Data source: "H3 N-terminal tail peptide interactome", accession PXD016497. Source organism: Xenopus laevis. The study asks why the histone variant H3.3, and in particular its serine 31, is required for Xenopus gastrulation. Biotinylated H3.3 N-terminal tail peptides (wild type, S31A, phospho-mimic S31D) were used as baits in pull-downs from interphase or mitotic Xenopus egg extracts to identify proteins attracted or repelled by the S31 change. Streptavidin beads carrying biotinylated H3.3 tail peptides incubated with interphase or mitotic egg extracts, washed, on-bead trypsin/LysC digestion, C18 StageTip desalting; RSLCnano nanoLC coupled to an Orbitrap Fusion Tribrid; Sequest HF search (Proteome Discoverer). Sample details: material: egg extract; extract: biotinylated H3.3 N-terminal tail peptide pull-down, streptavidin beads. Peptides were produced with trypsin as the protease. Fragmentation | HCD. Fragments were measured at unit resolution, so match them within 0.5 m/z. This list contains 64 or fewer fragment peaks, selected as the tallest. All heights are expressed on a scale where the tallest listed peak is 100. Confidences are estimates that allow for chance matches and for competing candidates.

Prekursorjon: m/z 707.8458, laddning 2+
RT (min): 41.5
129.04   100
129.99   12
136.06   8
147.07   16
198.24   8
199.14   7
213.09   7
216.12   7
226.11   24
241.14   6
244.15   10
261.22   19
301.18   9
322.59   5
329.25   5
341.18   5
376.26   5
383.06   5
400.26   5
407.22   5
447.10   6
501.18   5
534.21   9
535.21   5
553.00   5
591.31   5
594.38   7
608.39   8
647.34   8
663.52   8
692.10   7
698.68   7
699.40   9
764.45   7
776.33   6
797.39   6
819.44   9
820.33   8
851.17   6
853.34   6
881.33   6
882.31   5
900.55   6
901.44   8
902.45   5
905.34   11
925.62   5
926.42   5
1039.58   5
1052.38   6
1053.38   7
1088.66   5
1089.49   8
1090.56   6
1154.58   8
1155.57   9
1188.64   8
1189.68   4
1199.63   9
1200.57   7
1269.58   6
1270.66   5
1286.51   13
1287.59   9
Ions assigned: 147.07 [y1 +K]; 261.22 [y2 +N]; 376.26 [y3 +D]; 447.10 [y4 +A]; 534.21 [y5 +S]; 647.34 [y6 +L]; 776.33 [y7 +E]; 905.34 [y8 +E]; 1052.38 [y9 +F]; 1199.63 [y10 +F]; 1286.51 [y11 +S]; 216.12 [b2 +KS]; 881.33 [b7]; 1039.58 [b9 +SA]; 1154.58 [b10 +D]; 129.04 [y1-H2O]; 244.15 [y2-NH3]; 1269.58 [y11-NH3]; 198.24 [b2-H2O]; 1200.57 [y10 M+1]; 1270.66 [y11-NH3 M+1]; 1287.59 [y11 M+1]
Interpretation: KSFFEELSADNK (secure, 99%)
Modified residues: none; Error: -0.4 ppm; Matched intensity: 49%; Cleavages seen: 11 of 11; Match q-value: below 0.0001; Precursor neutral mass: 1413.677 Da; Residues the ladder does not order: none